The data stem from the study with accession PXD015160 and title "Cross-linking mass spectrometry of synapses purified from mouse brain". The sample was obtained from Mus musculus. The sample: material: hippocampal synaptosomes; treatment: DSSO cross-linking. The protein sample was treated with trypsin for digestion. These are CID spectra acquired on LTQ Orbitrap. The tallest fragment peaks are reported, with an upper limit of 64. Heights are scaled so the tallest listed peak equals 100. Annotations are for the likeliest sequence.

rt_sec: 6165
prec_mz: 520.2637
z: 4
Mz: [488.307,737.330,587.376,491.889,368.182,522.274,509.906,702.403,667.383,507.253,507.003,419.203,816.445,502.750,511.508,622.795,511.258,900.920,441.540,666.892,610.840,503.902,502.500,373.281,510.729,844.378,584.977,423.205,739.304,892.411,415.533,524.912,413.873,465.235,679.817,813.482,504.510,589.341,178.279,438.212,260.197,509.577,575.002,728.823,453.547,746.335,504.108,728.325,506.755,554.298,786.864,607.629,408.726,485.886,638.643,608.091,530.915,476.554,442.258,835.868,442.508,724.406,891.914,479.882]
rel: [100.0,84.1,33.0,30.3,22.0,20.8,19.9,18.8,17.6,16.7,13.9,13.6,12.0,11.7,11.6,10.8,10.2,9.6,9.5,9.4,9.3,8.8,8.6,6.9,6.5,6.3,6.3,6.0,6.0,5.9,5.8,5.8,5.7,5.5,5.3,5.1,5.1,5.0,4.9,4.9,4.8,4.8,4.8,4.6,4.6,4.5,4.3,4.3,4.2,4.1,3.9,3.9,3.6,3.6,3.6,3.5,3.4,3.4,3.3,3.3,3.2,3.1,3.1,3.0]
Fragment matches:
y2: 260.197
y3: 373.281
y4: 488.307
y5: 587.376
y6: 702.403
y7: 816.445
y7++: 408.726
b12++: 746.335
b13+++: 530.915
b6-H2O++: 368.182
b8-H2O++: 465.235
b10-H2O++: 622.795
b11-H2O++: 679.817
b12-H2O++: 737.330
b13-H2O++: 786.864
b14-H2O++: 844.378
b15-H2O++: 900.920
int PPPW(+31.99)ND: 739.304
Best candidate: ETAHWKPPPW(+31.99)NDVDILK (doubtful, 20%); or ETAHW(+31.99)KPPPWNDVDILK (doubtful, 20%); or anything else (tentative, 60%)
Localization is not certain.
Neutral mass: 2077.026 Da